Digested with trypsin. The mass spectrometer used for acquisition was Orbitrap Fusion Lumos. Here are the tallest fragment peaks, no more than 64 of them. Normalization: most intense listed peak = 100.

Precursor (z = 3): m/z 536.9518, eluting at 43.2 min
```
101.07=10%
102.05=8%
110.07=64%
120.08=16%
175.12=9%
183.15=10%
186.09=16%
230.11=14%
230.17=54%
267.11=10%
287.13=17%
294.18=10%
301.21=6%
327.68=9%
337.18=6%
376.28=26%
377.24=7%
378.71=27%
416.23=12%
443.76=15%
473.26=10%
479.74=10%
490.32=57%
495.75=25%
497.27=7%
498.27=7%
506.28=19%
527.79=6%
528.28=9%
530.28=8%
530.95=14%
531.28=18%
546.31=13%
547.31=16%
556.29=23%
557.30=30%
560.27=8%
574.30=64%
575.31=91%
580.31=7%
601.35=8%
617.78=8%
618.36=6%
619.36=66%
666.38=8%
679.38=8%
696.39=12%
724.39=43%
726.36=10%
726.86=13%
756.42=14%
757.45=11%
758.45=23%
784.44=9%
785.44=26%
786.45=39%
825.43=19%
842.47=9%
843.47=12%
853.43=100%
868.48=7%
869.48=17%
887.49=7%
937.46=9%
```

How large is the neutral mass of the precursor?
1607.834 Da, where the mass equals 3 times (m/z − 1.00728).

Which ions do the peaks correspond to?
376.28 is y1, 490.32 is y2, 619.36 is y3, 756.42 is y4, 378.71 is y4^2, 377.24 is b1, 506.28 is b2, 724.39 is b4, 853.43 is b5, 495.75 is b6^2, 560.27 is b7^2, 601.35 is y3-H2O, 696.39 is a4, 825.43 is a5, 530.95 is precursor-H2O^3, 531.28 is precursor-NH3^3, 267.11 is internal EH, 102.05 is Imm-E, 110.07 is Imm-H, 120.08 is Imm-F, 230.17 is whole tag

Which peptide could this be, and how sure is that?
[TMT6plex]-FEAFEHENK[TMT6plex]
Confidence in the match: 99%
Lower-ranked matches: none

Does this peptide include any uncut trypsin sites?
There are none.

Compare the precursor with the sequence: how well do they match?
Against the calculated m/z of 536.9523, the error is -0.9 ppm.

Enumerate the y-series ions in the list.
y1, y2, y3 and y4.

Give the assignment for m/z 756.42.
At m/z 756.42: y4, corresponding to the last 4 residues (HENK), charge 1+.